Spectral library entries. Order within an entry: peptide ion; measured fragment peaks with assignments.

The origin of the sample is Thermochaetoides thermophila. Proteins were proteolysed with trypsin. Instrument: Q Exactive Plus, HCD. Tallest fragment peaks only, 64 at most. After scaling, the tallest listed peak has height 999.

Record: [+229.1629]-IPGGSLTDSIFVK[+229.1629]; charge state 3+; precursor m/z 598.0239
120.081 107 Imm-F
173.128 26 SL-CO internal
173.464 27
201.123 14 SL internal
203.066 21 DS internal
217.081 30 TD internal
219.149 38 FV-CO internal
230.170 83 tag ion
233.164 15
247.143 12 FV internal
286.103 102 TDS-H2O internal
304.113 30 TDS internal
312.188 18
315.258 35 a1
321.193 13
343.253 215 b1
354.733 23
368.730 48
375.272 20
376.275 515 y1
377.736 36
399.186 18
405.257 16
410.250 12
419.254 89
428.259 144
474.341 21
475.343 502 y2
476.767 44
497.327 19 b3
511.278 62
520.283 53
529.289 36
546.379 13
554.350 62 b4
604.402 15 y3-H2O
610.281 17
613.388 20 a5
613.850 31
621.409 45
622.411 999 y3
623.368 100 b5-H2O
628.293 38
640.379 16
641.381 390 b5
697.315 43
715.326 24
726.470 42 a6
735.496 83 y4
737.367 49
753.463 12
754.465 313 b6
822.528 65 y5
837.502 14 b7-H2O
850.451 57
855.513 67 b7
937.555 55 y6
963.533 30
970.540 105 b8
1038.603 20 y7
1039.561 289 b9-H2O
1057.571 181 b9
1152.646 18 b10-H2O
1170.656 34 b10
Estimated probability: 99%

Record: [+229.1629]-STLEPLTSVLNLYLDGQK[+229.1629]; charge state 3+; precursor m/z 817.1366
136.075 72 Imm-Y
173.463 74
200.139 48 LN-CO internal
228.134 119 LN internal
230.170 177 tag ion
249.159 57
257.112 49
294.180 87 PLT-H2O internal
312.191 48 PLT internal
340.150 185
341.217 39 LNL internal
358.160 93
363.202 91
376.275 448 y1
379.217 271
435.759 157
439.218 178
445.192 47
457.229 66
477.278 81
486.284 148
504.334 102 y2
507.316 207
511.789 474
520.794 282
530.349 47
531.332 81 b3
561.355 687 y3
570.329 277
620.399 117
631.860 51
632.370 51
635.877 64
659.371 52
660.376 999 b4
676.382 633 y4
688.401 43
691.436 105
701.298 39
718.466 65
749.439 314
752.924 110
757.427 52 b5
789.466 645 y5
809.463 68
814.379 42
820.479 153
870.513 304 b6
933.564 46
952.529 614 y6
971.561 160 b7
1022.571 52
1040.581 438 b8-H2O
1048.594 79 y7-NH3
1058.593 176 b8
1065.612 149 y7
1139.652 89 b9-H2O
1157.661 137 b9
1177.632 119
1179.655 206 y8
1270.745 88 b10
1276.713 40
1292.740 77 y9
1384.785 59 b11
Estimated probability: 99%

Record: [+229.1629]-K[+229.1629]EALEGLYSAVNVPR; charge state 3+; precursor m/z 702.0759
110.071 88
120.080 130
136.075 206 Imm-Y
173.471 92
175.118 161 y1
230.170 320 tag ion
248.180 173
255.144 263 y2-NH3
272.171 248 y2
344.740 153
358.738 354 b2++
375.128 86
376.274 385
380.259 114
394.256 459 b3++
436.802 230
450.798 398 b4++
460.258 146
477.322 201
485.282 139 y4
501.322 229
515.320 747 b5++
543.330 93
543.831 873 b6++
576.391 207
584.352 202 y5
586.375 407
600.373 864 b7++
641.358 120
655.388 261 y6
661.332 92
667.905 113
681.022 149
681.905 503 b8++
689.383 291
689.885 448
696.073 295 p-H2O+++
707.431 103
716.413 238 b9-H2O++
719.380 119
725.421 340 b9++
742.420 829 y7
745.403 100
751.934 274 b10-H2O++
760.939 341 b10++
786.431 186
804.484 580
810.474 191 b11++
810.977 230 b11++ 13C
867.494 300 b12++
905.483 775 y8
917.032 103 b13++
938.029 112
945.494 126
965.547 105 b14++
973.547 96
974.048 595
974.549 999
1018.563 147 y9
1075.588 543 y10
1086.658 103 b6
1201.583 131
1204.630 331 y11
1317.712 109 y12
Estimated probability: 99%

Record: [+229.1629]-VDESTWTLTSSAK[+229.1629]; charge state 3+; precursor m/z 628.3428
159.091 502 Imm-W
161.092 36
171.076 63
173.465 50
187.086 57
187.144 123 TL-CO internal
197.128 66 TL-H2O internal
215.139 109 TL internal
230.170 164 tag ion
248.180 34
288.134 40 TW internal
298.175 58 TLT-H2O internal
316.186 37 TLT internal
329.238 38 b1
343.705 34
372.191 75
376.275 556 y1
406.703 38
444.265 99 b2
447.312 619 y2
457.226 70
460.235 32
465.231 68
515.755 70
516.333 42 y3-H2O
524.760 90
534.344 779 y3
558.298 37
572.299 42
573.307 119 b3
585.355 53
603.367 69 y4-H2O
620.374 44
621.376 999 y4
631.826 54
642.328 87 b4-H2O
660.339 215 b4
686.404 75
704.412 74 y5-H2O
716.377 43
717.359 64
721.422 36
722.424 924 y5
732.407 33
733.393 100 a5
743.377 283 b5-H2O
760.386 40
761.387 777 b5
817.499 71 y6-H2O
830.409 44
835.509 194 y6
875.444 42
901.446 532
918.546 39 y7-H2O
919.462 251
929.456 91 b6-H2O
936.555 76 y7
947.466 328 b6
1004.490 93
1020.521 37 a7
1030.504 491 b7-H2O
1048.514 326 b7
1143.589 41 b8-H2O
1161.598 45 b8
Estimated probability: 99%